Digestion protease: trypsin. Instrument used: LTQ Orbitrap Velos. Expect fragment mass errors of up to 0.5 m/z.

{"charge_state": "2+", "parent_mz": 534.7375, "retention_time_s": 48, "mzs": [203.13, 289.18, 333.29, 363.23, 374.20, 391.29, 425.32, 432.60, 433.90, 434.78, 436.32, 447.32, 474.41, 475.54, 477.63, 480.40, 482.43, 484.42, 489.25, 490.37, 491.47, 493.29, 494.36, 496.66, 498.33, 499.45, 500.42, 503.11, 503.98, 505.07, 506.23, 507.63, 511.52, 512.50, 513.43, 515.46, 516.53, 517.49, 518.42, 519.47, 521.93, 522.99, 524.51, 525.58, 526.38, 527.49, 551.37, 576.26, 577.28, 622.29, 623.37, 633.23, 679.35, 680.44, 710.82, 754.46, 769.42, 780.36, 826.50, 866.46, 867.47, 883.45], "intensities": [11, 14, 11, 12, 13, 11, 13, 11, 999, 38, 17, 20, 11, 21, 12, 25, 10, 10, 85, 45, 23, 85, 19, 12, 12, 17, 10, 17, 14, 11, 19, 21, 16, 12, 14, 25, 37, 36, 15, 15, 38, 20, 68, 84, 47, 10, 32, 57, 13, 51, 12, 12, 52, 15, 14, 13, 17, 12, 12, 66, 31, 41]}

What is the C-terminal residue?
R, arginine.

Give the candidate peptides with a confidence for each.
SDPFEGFNR
ID confidence: 99%

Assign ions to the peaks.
[(493.29, "y4"), (622.29, "y5 +E"), (866.46, "y7 +PF"), (433.90, "y7++"), (576.26, "b5"), (525.58, "precursor-H2O++"), (494.36, "y4 iso1"), (577.28, "b5 iso1"), (623.37, "y5 iso1"), (867.47, "y7 iso1")]

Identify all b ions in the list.
b5.

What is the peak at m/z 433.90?
The m/z 433.90 peak is y7++, meaning the last 7 residues (PFEGFNR), charge 2+.